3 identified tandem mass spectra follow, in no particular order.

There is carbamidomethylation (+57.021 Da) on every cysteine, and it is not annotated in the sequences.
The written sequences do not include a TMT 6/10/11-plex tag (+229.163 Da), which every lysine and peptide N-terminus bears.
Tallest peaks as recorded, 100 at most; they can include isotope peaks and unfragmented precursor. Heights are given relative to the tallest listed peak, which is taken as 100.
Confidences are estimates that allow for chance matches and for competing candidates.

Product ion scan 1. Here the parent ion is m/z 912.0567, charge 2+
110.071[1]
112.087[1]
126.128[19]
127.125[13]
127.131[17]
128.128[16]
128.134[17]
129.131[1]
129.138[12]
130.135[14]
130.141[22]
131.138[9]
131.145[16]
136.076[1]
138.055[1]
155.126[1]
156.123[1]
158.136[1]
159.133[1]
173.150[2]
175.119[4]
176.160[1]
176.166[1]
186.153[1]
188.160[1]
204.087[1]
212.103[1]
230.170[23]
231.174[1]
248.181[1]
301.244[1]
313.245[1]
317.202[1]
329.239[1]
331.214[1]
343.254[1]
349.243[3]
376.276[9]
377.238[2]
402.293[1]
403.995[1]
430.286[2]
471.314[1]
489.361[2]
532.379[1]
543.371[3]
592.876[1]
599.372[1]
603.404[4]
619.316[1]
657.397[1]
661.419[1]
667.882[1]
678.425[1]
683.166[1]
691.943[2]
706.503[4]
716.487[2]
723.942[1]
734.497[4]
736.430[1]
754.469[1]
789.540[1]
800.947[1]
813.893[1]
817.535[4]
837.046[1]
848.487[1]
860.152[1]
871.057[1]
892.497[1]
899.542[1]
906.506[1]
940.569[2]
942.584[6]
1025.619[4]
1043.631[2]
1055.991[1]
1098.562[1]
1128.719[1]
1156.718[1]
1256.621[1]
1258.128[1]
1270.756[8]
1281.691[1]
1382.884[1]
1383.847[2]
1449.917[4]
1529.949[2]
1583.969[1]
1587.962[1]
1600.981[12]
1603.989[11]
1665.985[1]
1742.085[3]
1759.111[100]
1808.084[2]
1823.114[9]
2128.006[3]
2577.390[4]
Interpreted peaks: y1 +K = 376.28, y2 +I = 489.36, y3 +N = 603.40, y4 +I = 716.49, y6 +PE = 942.58, y8²⁺ +KM[+15.9949] = 723.94, b1 +F = 377.24, b2 +K = 734.50, b7²⁺ = 667.88, y7-CH4SO = 1025.62, y8-CH4SO = 1382.88, y8-CH4SO²⁺ = 691.94, b3-CH4SO = 817.54, b5-CH4SO = 1043.63, b6-CH4SO = 1156.72, b7-CH4SO = 1270.76, b8-CH4SO = 1383.85, a1 = 349.24, a2 = 706.50, parent = 1823.11, whole tag = 230.17, reporter = 126.13, reporter = 127.13, reporter = 127.13, reporter = 128.13, reporter = 128.13, reporter = 129.13, reporter = 129.14, reporter = 130.14, reporter = 130.14, reporter = 131.14, reporter = 131.15, whole tag iso1 = 231.17
Best hit: FKM[+15.9949]PEINIK
Certainty: 0.90
Competing matches: none in contention

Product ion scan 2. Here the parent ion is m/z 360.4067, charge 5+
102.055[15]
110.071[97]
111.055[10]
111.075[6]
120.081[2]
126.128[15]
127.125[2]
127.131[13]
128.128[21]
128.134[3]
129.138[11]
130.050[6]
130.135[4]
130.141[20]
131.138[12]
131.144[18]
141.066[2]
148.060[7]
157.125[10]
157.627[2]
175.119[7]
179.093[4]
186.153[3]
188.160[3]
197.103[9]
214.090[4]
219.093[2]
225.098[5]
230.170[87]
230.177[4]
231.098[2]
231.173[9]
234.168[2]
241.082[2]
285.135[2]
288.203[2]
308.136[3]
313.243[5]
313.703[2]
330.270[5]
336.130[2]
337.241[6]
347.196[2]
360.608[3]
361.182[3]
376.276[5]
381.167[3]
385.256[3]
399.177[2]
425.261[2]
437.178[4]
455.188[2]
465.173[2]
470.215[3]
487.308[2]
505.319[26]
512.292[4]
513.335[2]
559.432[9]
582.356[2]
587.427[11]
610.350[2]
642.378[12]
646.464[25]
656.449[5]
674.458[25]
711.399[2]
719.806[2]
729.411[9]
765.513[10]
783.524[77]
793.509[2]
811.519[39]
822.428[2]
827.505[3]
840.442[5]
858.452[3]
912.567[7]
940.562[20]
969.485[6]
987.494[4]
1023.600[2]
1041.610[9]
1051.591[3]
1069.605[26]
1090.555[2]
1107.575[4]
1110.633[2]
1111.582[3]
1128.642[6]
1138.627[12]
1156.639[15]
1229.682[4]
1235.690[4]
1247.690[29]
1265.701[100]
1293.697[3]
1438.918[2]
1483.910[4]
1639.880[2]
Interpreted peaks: y1 +E = 148.06, y2 +K = 505.32, y3 +H = 642.38, y4 +S = 729.41, y5 +E = 858.45, y6 +E = 987.49, b1 +K = 587.43, b2 +S = 674.46, b3 +H = 811.52, b4 +E = 940.56, b5 +E = 1069.61, b6 +S = 1156.64, b7 +H = 1293.70, y1-H2O = 130.05, y2-H2O = 487.31, y4-H2O = 711.40, y5-H2O = 840.44, y6-H2O = 969.49, b2-H2O = 656.45, b3-H2O = 793.51, b5-H2O = 1051.59, b6-H2O = 1138.63, a1 = 559.43, a2 = 646.46, a3 = 783.52, a4 = 912.57, a5 = 1041.61, a6 = 1128.64, a7 = 1265.70, int SH-CO = 197.10, int SH = 225.10, int SHK = 582.36, Imm-E = 102.06, Imm-H = 110.07, whole tag = 230.17, reporter = 126.13, reporter = 127.13, reporter = 127.13, reporter = 128.13, reporter = 128.13, reporter = 129.14, reporter = 130.14, reporter = 130.14, reporter = 131.14, reporter = 131.14, Imm-H iso1 = 111.08, whole tag iso1 = 231.17
Best hit: KSHEESHKE
Certainty: 0.99
Competing matches: none in contention

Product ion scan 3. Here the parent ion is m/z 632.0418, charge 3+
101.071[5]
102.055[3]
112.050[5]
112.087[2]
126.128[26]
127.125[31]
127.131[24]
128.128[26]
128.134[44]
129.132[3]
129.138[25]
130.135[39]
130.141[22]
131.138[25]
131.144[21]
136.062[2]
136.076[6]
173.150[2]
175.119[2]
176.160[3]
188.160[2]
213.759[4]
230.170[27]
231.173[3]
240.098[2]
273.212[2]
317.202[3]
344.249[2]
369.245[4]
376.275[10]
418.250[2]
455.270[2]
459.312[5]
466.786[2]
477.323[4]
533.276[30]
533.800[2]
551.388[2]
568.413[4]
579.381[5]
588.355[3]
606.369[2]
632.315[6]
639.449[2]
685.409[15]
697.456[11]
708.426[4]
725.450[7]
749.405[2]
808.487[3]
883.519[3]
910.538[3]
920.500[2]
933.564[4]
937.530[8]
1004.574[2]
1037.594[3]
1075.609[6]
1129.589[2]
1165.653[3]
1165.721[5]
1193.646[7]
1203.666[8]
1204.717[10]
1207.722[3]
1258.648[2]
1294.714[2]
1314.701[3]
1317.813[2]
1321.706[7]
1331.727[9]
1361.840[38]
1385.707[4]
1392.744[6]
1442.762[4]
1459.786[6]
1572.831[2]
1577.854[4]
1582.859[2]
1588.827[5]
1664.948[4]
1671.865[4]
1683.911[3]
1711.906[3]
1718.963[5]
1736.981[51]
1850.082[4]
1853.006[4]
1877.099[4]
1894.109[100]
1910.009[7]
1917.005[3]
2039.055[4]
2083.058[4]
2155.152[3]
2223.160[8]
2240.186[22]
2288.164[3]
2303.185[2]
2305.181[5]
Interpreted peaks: y1 +K = 376.28, y2 +T = 477.32, y3 +E = 606.37, y6 +TTK = 1165.72, y8 +PV = 1361.84, b1 +S = 317.20, b2 +T = 418.25, b3 +D = 533.28, y2-H2O = 459.31, y3-H2O = 588.36, parent = 1894.11, Imm-E = 102.06, whole tag = 230.17, reporter = 126.13, reporter = 127.13, reporter = 127.13, reporter = 128.13, reporter = 128.13, reporter = 129.13, reporter = 129.14, reporter = 130.14, reporter = 130.14, reporter = 131.14, reporter = 131.14, whole tag iso1 = 231.17
Best hit: STDPVTTKETK
Certainty: 0.99
Competing matches: none in contention

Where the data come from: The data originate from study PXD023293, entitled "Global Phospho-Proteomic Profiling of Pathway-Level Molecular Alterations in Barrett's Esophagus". Biological source: Homo sapiens. Digested with trypsin. Instrument = Q Exactive HF-X. Processing: isotope clusters collapsed and converted to charge 1; other peaks left as measured.